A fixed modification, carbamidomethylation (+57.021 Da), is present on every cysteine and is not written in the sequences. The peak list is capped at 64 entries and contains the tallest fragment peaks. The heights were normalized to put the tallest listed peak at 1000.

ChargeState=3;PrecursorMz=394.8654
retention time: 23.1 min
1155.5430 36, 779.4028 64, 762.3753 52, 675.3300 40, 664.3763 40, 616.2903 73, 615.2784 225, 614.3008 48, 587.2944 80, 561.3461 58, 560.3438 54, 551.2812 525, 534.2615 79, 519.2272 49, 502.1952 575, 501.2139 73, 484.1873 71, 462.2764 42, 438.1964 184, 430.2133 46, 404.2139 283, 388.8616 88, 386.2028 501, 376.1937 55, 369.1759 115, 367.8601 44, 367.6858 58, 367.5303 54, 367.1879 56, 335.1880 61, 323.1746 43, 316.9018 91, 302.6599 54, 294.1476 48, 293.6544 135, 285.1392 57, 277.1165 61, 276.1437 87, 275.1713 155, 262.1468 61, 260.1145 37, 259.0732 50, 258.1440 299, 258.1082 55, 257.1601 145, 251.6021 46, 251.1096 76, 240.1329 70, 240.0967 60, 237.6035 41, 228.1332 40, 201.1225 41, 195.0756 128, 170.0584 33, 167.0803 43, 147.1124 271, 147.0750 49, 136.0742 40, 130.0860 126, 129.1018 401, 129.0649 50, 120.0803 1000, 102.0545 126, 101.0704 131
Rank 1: QM[Oxidation]KDLFEQK (high)
Mods: oxidation on M2 | Elemental formula: C51H83N13O17S | Calculated mass: 1181.5751 Da | Precursor mass error: -0.6 ppm | Bonds covered: 6 of 8 | Protein: Early endosome antigen 1 (EEA1, Q15075) | Location: 156-164 | Observed mass: 1181.574 Da | Order taken from the database: Q1-K3
Ions assigned: {"101.0704": "a1", "102.0545": "imm(E)", "120.0803": "imm(F)", "129.1018": "y1-18", "130.0860": "y1-17", "147.1124": "y1", "240.0967": "internal EQ-18", "251.1096": "b4-18^2+", "251.6021": "b4-17^2+", "257.1601": "y2-18", "258.1082": "internal EQ", "258.1440": "y2-17", "259.0732": "b2-17", "260.1145": "b4^2+", "275.1713": "y2", "276.1437": "y4^2+", "277.1165": "internal FE", "386.2028": "y3-18", "388.8616": "parent-18^3+", "404.2139": "y3", "501.2139": "b4-18", "502.1952": "b4-17", "519.2272": "b4", "534.2615": "y4-17", "551.2812": "y4", "614.3008": "b5-18", "615.2784": "b5-17", "664.3763": "y5", "762.3753": "y6-17", "779.4028": "y6"}

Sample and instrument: The origin of the sample is Homo sapiens. For digestion, trypsin was used. Fragmented using HCD.